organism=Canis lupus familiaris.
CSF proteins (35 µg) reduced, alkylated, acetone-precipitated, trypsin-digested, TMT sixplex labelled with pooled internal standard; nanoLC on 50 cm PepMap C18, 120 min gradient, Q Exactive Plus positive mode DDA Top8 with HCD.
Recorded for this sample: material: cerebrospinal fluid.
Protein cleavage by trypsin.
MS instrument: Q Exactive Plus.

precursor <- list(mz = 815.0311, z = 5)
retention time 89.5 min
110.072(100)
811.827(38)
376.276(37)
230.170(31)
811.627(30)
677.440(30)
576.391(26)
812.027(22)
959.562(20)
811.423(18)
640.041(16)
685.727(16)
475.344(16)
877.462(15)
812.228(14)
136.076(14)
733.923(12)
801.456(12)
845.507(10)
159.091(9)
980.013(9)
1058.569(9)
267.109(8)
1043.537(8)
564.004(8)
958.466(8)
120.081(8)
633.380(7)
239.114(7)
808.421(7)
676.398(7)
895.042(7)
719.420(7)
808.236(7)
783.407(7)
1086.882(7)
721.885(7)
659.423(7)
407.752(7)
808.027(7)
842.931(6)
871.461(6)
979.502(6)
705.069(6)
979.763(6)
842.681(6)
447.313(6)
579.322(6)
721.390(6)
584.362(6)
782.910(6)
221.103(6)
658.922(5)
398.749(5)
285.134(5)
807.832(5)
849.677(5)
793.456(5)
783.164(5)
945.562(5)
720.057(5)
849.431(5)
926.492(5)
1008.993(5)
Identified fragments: 110.072 is Imm-H, 811.827 is parent-NH3^5+ iso1, 376.276 is y1, 230.170 is intact tag, 811.627 is parent-NH3^5+, 677.440 is y4, 576.391 is y3, 812.027 is parent-NH3^5+ iso2, 959.562 is b4, 811.423 is parent-H2O^5+, 640.041 is b10^3+, 685.727 is b11^3+, 475.344 is y2, 877.462 is b16^3+, 812.228 is parent-NH3^5+ iso3, 845.507 is b8^2+, 159.091 is Imm-W, 1058.569 is y7, 267.109 is int(EH), 1043.537 is b20^3+, 564.004 is b8^3+, 958.466 is y14^2+, 120.081 is Imm-F, 239.114 is int(HT), 895.042 is b9^2+, 659.423 is y4-H2O, 407.752 is y5^2+, 579.322 is y8^2+, 721.390 is y10^2+, 584.362 is int(EK[+229.1629]P), 221.103 is int(HT-H2O), 658.922 is b5^2+, 398.749 is y5-H2O^2+, 285.134 is int(FH), 926.492 is b17^3+, 1008.993 is y15^2+
What it could be: {"[+229.1629]-GK[+229.1629]WEK[+229.1629]PFEVEHTTEEDFHVDEHTTVK[+229.1629]": "secure, 99%"}
Mods: a TMT 6/10/11-plex tag on the N-terminus, a TMT 6/10/11-plex tag on K2, a TMT 6/10/11-plex tag on K5 and a TMT 6/10/11-plex tag on K26
Chemical formula: C173[13C]16H284N40[15N]4O55
Theoretical neutral mass: 4070.1197 Da
Mass error: -0.1 ppm
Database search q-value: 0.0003